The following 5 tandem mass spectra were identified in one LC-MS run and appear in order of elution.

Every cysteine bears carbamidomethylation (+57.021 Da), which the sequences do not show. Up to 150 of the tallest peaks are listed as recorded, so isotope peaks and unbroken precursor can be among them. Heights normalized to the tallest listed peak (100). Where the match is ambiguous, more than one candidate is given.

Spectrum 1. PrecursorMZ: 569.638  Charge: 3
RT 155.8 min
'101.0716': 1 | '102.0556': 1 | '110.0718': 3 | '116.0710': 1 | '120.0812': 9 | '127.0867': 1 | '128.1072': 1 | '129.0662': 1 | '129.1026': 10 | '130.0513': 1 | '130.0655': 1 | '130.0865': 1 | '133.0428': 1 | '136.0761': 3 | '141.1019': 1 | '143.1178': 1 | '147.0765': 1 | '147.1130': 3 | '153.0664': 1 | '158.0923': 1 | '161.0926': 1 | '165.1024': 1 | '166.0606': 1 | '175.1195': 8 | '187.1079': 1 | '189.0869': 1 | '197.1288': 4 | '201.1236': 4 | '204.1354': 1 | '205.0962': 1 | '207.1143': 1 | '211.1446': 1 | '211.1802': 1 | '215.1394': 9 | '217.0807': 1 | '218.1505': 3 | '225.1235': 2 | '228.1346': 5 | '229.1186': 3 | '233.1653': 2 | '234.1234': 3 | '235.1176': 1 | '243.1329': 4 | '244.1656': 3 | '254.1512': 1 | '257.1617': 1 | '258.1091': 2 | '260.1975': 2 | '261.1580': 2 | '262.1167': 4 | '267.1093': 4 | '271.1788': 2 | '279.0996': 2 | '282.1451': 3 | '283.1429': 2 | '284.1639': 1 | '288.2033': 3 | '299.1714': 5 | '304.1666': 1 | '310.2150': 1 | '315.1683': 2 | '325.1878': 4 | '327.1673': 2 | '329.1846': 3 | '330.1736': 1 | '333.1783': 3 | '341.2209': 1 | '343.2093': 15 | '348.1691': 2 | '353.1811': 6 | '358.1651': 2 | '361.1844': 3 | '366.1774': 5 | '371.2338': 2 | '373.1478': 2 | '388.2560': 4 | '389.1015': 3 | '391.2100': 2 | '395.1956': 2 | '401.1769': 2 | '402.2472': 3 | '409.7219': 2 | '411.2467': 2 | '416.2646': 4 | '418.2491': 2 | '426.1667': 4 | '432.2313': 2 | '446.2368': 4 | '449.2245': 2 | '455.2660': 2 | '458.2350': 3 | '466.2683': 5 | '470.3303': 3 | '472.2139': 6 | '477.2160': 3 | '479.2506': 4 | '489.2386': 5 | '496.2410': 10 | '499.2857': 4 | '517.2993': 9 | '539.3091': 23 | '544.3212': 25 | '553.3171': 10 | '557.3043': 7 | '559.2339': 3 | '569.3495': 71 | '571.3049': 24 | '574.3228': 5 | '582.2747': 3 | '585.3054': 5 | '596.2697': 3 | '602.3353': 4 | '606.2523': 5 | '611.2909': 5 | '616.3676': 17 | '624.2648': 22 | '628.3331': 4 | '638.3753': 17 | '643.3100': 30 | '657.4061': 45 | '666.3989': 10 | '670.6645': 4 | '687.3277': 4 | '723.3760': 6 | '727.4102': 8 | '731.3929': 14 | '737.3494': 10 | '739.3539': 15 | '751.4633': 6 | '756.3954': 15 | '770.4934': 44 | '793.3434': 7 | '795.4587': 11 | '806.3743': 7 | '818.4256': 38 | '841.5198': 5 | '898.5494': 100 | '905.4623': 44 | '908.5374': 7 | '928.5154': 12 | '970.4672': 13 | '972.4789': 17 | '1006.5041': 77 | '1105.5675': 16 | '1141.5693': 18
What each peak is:
mz,ion
147.1130,y1 +K
260.1975,y2 +L
388.2560,y3 +Q
517.2993,y4 +E
616.3676,y5 +V
731.3929,y6 +D
818.4256,y7 +S
905.4623,y8 +S
1006.5041,y9 +T
1105.5675,y10 +V
228.1346,b3 +GVA
341.2209,b4 +I
455.2660,b5 +N
602.3353,b6 +F
130.0865,y1-NH3
371.2338,y3-NH3
499.2857,y4-H2O
585.3054,b6-NH3
129.1026,a2
299.1714,internal AIN
446.2368,internal AINF
101.0716,imm(Q)
102.0556,imm(E)
120.0812,imm(F)
Candidate sequences: {"GVAINFVTSSDVEQLK": "99%"}
Modifications: none
Theoretical neutral mass: 1705.8887 Da
Cleavages seen: 13 of 15
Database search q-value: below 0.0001
Organism: Toxoplasma gondii
Probable co-eluting peptide: EHVEEISELFYDAK (3+), giving y2 218.1505, b2 267.1093, y3 333.1783, b3 366.1774, y4 496.2410, b5 624.2648, y5 643.3100, b6 737.3494, y6 756.3954

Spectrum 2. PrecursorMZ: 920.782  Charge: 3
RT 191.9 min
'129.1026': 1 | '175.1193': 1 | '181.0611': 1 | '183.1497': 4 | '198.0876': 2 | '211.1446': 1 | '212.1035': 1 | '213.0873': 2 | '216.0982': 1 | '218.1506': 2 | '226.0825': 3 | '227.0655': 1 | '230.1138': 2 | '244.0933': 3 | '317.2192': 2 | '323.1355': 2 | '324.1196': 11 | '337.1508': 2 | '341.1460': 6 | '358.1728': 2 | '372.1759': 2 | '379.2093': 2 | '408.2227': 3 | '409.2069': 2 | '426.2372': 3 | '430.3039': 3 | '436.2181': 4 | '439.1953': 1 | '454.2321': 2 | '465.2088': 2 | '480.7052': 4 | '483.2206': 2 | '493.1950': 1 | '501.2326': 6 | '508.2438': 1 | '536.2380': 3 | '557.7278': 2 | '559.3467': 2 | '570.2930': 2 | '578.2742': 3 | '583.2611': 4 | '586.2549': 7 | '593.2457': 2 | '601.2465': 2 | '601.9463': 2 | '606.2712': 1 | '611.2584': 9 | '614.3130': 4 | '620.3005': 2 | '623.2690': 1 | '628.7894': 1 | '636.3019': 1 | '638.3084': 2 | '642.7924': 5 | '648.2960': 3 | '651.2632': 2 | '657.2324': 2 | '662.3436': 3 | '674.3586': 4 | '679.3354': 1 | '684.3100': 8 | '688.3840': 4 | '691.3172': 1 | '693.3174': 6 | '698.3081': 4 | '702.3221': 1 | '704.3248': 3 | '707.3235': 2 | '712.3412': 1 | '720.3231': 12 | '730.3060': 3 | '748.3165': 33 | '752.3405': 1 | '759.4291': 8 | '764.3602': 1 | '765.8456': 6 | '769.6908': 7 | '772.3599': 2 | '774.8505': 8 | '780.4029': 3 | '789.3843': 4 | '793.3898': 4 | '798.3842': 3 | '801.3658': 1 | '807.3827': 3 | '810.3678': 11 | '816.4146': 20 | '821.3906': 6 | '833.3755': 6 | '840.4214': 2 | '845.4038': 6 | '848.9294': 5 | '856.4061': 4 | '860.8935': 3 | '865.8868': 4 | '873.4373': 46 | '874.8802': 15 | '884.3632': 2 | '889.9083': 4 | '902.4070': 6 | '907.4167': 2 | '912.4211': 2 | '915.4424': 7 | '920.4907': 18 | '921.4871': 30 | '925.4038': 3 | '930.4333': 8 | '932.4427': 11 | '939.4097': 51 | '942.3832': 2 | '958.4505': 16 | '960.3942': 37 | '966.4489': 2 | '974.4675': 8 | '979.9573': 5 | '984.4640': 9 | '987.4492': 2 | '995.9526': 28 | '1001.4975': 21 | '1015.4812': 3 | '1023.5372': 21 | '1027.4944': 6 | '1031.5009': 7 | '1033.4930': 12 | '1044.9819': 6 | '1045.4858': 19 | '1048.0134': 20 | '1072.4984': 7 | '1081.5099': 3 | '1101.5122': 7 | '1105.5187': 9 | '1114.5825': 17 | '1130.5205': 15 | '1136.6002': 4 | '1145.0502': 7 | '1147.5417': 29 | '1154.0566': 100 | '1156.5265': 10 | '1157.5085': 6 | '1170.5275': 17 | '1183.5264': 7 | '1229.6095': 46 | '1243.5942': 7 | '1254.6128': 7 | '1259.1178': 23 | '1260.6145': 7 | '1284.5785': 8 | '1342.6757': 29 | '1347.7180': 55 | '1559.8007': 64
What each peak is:
mz,ion
218.1506,y2 +AK
317.2192,y3 +V
430.3039,y4 +L
559.3467,y5 +E
688.3840,y6 +E
759.4291,y7 +A
1023.5372,y9 +TY
1347.7180,y12 +PNL
674.3586,y12++
1559.8007,y14 +PD
780.4029,y14++
848.9294,y15++ +H
974.4675,y18++ +GGH
1048.0134,y19++ +F
1105.5187,y20++ +D
1154.0566,y21++ +P
1259.1178,y23++ +PL
244.0933,b2 +QD
341.1460,b3 +P
454.2321,b4 +L
707.3235,b13++
1101.5122,b20++
129.1026,y1-H2O
840.4214,y15-NH3++
1145.0502,y21-H2O++
226.0825,b2-H2O
227.0655,b2-NH3
323.1355,b3-H2O
324.1196,b3-NH3
436.2181,b4-H2O
648.2960,b6-H2O
1183.5264,b11-H2O
698.3081,b13-H2O++
860.8935,b16-NH3++
1157.5085,b21-NH3++
216.0982,a2
426.2372,a4
372.1759,internal HHP
493.1950,internal YAEE
570.2930,internal PLPDF
611.2584,internal PDFGGH
Candidate sequences: {"QDPLPDFGGHHPDPNLTYAEELVAK": "99%"}
Modifications: none
Theoretical neutral mass: 2759.3191 Da
Cleavages seen: 16 of 24
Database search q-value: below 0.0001
Organism: Toxoplasma gondii

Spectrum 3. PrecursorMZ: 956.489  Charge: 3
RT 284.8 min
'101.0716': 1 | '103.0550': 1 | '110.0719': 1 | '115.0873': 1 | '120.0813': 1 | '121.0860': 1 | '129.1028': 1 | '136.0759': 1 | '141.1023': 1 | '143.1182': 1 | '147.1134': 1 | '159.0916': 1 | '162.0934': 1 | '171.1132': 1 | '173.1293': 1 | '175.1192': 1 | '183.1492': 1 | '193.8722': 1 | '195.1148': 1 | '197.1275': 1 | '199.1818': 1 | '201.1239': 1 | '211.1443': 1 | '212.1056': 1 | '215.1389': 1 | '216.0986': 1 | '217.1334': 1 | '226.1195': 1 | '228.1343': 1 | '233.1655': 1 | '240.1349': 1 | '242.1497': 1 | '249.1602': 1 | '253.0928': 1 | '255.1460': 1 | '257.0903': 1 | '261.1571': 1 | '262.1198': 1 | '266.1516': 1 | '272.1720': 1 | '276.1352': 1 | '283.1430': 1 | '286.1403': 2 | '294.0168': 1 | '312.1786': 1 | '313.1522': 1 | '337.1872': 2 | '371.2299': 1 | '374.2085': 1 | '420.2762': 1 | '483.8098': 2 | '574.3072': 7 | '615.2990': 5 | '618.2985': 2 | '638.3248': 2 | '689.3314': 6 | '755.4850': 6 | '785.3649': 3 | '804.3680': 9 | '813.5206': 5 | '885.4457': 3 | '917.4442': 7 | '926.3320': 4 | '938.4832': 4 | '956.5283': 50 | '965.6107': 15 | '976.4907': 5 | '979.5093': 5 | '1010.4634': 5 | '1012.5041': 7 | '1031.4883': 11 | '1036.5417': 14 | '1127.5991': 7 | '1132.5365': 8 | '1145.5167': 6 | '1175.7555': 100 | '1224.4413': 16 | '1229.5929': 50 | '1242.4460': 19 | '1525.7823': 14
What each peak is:
mz,ion
175.1192,y1 +R
312.1786,y2 +H
574.3072,y4 +YV
689.3314,y5 +D
804.3680,y6 +D
917.4442,y7 +I
1031.4883,y8 +N
1132.5365,y9 +T
1229.5929,y10 +P
615.2990,y10++
171.1132,b2 +GL
286.1403,b3 +D
1036.5417,b10
1525.7823,b14
143.1182,a2
313.1522,internal PTN
110.0719,imm(H)
120.0813,imm(F)
136.0759,imm(Y)
121.0860,imm(F) iso1
Candidate sequences: {"GLDISNVTHVINFDLPTNIDDYVHR": "90%"}
Modifications: none
Theoretical neutral mass: 2866.4250 Da
Cleavages seen: 13 of 24
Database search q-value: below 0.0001
Organism: Toxoplasma gondii

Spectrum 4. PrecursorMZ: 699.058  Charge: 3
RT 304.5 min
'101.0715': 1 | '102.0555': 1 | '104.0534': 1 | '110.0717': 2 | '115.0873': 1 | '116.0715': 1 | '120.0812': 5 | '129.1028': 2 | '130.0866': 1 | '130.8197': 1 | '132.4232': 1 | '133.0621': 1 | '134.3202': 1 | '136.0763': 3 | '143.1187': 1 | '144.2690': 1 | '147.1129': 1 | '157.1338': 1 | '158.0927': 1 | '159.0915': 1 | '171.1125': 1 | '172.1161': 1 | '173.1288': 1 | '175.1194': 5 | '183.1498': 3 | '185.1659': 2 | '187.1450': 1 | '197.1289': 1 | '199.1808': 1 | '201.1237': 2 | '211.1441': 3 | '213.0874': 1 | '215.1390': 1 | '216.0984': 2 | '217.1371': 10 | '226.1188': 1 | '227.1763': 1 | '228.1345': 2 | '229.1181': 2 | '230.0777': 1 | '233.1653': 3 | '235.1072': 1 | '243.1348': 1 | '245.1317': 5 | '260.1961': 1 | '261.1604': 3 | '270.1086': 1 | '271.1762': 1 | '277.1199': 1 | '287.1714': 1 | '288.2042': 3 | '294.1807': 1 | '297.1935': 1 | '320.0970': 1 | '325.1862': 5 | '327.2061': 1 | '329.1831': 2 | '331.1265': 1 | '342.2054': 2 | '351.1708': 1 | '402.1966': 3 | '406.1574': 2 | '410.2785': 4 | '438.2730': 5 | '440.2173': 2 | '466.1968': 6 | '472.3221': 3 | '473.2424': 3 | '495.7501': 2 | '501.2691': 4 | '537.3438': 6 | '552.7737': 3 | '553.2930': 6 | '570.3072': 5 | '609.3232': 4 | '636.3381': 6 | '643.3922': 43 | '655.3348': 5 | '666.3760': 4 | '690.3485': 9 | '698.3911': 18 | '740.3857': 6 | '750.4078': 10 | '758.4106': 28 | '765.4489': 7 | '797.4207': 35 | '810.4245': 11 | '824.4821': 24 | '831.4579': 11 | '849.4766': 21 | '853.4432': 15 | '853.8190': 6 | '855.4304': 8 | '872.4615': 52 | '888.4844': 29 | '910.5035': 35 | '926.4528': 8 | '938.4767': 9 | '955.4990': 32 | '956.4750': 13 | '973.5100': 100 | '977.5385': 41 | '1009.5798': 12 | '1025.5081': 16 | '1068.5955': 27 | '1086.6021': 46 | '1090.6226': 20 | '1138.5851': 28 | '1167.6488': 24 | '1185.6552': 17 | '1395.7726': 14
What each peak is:
mz,ion
175.1194,y1 +R
288.2042,y2 +L
472.3221,y4 +AI
643.3922,y6 +GN
758.4106,y7 +D
872.4615,y8 +N
973.5100,y9 +T
1086.6021,y10 +L
1185.6552,y11 +V
245.1317,b2 +ML
473.2424,b4 +LD
570.3072,b5 +P
797.4207,b8 +LGG
910.5035,b9 +I
1009.5798,b10 +V
158.0927,y1-NH3
271.1762,y2-NH3
855.4304,y8-NH3
955.4990,y9-H2O
956.4750,y9-NH3
1068.5955,y10-H2O
1167.6488,y11-H2O
1395.7726,y14-NH3
217.1371,a2
143.1187,internal LG-CO
171.1125,internal LG
183.1498,internal PL-CO
187.1450,internal LT-CO
197.1289,internal LT-H2O
199.1808,internal LL-CO
201.1237,internal LD-CO
211.1441,internal PL
213.0874,internal DP
215.1390,internal LT
216.0984,internal TN
227.1763,internal LL
228.1345,internal LGG
229.1181,internal LD
230.0777,internal ND
325.1862,internal PLGG
329.1831,internal LTN
331.1265,internal TND
342.2054,internal LLD
438.2730,internal PLGGI
537.3438,internal PLGGIV
104.0534,imm(M)
Candidate sequences: {"MLLDPLGGIVLTNDGNAILR": "99%"}
Modifications: none
Theoretical neutral mass: 2094.1507 Da
Cleavages seen: 13 of 19
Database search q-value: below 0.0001
Organism: Toxoplasma gondii

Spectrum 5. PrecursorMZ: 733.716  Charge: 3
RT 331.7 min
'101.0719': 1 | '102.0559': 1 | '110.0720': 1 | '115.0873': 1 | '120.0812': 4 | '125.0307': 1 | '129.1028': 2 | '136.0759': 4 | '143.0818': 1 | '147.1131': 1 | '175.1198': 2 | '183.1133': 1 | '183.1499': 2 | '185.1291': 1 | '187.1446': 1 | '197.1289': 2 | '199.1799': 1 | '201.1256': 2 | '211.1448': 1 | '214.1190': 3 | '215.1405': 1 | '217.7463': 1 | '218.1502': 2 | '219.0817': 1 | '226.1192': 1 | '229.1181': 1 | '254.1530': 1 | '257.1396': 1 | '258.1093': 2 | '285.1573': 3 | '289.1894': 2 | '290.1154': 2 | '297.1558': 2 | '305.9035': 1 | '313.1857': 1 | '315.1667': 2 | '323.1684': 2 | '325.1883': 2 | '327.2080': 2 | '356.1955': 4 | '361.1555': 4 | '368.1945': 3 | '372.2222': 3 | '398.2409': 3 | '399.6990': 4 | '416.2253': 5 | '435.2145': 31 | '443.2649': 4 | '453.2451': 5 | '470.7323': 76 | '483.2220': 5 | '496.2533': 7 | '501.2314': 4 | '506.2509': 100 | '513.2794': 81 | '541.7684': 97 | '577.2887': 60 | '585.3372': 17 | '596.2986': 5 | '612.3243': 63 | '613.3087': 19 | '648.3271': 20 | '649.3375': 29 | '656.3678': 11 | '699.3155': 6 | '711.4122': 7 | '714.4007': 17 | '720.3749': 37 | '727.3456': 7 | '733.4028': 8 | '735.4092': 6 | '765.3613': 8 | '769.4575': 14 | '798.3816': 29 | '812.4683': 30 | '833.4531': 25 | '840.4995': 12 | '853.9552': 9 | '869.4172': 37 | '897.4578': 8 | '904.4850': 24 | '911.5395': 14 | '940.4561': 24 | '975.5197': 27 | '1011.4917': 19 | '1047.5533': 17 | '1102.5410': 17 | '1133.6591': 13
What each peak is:
mz,ion
147.1131,y1 +K
218.1502,y2 +A
289.1894,y3 +A
649.3375,y7
720.3749,y8 +A
833.4531,y9 +L
904.4850,y10 +A
975.5197,y11 +A
197.1289,b2 +VP
254.1530,b3 +G
727.3456,b8
798.3816,b9 +A
869.4172,b10 +A
940.4561,b11 +A
1011.4917,b12 +A
129.1028,y1-H2O
201.1256,y2-NH3
372.2222,y4-CH4SO
443.2649,y5-CH4SO
585.3372,y7-CH4SO
769.4575,y9-CH4SO
840.4995,y10-CH4SO
214.1190,internal AAA
285.1573,internal AAAA
290.1154,internal AAM(+15.99)
361.1555,internal AAAM(+15.99)
453.2451,internal PAAAAA
Candidate sequences: {"VPGM(+15.99)SPAAAAAAAAAAALAAAAM(+15.99)AAK": "90%", "PVGM(+15.99)SPAAAAAAAAAAALAAAAM(+15.99)AAK": "5%"}
Modifications: oxidation on M4 and oxidation on M23
Theoretical neutral mass: 2198.1188 Da
Cleavages seen: 15 of 25
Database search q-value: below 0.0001
Organism: Toxoplasma gondii

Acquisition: Species listed for the study: Homo sapiens and Toxoplasma gondii RH. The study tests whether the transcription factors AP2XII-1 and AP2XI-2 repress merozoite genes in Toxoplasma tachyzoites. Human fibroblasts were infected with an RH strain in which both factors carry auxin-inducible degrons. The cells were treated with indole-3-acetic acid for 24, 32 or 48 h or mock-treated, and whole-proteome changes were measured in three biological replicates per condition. Recorded for this sample: strain: RH AP2XII-1 mAID / AP2XI-2 mAID; material: infected human foreskin fibroblast cells; genotype: AP2XII-1 and AP2XI-2 conditional double knockdown (auxin-inducible degron); treatment: indole-3-acetic acid (AP2 depletion); time: 48 h; medium: DMEM with 10% fetal bovine serum. Digestion enzyme: trypsin. Instrument used: Q Exactive HF.